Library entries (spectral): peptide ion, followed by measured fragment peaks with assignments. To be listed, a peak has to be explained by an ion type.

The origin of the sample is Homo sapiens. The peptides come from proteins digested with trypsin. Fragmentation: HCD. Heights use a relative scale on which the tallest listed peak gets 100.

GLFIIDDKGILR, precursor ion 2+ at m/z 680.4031
120.081 100 Imm-F
143.118 19 a2
171.113 15 b2
175.119 17 y1
186.124 6 internal KG
199.181 11 internal II-CO
227.175 6 internal II
233.165 20 internal LF-CO
261.160 13 internal LF
318.181 63 b3
403.271 5 a4
431.264 12 b4
458.308 7 y4
465.274 10 y8^2
521.815 12 y9^2
586.404 30 y5
595.350 16 y10^2
701.427 19 y6
816.457 48 y7
929.541 73 y8
1042.630 24 y9
1189.690 10 y10
Confidence: 99%